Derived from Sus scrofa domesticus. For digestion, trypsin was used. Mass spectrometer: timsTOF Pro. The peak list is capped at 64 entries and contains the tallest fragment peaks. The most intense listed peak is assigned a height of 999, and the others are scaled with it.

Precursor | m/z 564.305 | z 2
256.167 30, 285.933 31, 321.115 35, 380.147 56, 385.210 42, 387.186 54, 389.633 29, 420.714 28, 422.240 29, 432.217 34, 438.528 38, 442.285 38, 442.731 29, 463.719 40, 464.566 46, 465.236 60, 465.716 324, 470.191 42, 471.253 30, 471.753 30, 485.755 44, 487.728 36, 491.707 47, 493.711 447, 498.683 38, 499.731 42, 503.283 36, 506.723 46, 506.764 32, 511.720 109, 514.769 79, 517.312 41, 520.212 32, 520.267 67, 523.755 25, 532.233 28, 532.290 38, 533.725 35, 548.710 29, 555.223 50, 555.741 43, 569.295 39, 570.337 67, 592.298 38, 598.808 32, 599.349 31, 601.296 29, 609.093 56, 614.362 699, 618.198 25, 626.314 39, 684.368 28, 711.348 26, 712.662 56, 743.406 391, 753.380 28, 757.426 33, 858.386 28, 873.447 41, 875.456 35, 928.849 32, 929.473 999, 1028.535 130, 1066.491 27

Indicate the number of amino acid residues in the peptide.
Peptide length = 10 residues.

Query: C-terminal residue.
R = arginine.

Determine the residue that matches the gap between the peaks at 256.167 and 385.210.
The residue matching the gap of 129.043 is glutamate (E), residue mass 129.043.

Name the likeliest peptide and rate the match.
1. VVGEEPQLTR (99%)

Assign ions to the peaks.
  256.167 b3
  385.210 b4
  465.236 y8^2
  514.769 y9^2
  517.312 y4
  614.362 y5
  743.406 y6
  929.473 y8
  1028.535 y9